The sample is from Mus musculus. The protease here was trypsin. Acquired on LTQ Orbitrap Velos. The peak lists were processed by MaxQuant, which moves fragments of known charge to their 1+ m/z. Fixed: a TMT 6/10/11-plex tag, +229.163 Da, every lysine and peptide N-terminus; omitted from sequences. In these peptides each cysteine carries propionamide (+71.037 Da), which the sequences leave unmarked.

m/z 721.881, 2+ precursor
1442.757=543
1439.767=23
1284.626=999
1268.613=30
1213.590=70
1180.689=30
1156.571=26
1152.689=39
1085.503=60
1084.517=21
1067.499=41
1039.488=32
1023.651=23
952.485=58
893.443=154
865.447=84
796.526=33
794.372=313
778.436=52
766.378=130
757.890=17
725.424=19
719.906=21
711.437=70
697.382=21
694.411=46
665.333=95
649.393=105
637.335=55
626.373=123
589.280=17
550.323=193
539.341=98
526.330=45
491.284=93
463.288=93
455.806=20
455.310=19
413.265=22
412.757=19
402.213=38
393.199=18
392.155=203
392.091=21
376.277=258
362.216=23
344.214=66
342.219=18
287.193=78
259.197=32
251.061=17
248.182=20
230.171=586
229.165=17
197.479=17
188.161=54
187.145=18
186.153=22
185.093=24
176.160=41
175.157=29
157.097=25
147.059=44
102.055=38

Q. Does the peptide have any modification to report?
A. No.

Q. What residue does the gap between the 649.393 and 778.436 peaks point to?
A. Gap: 129.043 | Match: glutamate (E) | Residue mass: 129.043

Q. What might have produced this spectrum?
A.
1) GGFCEVCK (confident, 99%)

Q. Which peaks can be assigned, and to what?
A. 102.055: Imm-E | 230.171: intact tag | 259.197: a1 | 287.193: b1 | 344.214: b2 | 376.277: y1 | 463.288: a3 | 491.284: b3 | 550.323: y2 | 637.335: a4 | 649.393: y3 | 665.333: b4 | 766.378: a5 | 778.436: y4 | 794.372: b5 | 865.447: a6 | 893.443: b6 | 952.485: y5 | 1156.571: y7 | 1442.757: precursor

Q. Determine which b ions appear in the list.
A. b1, b2, b3, b4, b5 and b6.

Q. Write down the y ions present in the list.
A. y1, y2, y3, y4, y5 and y7.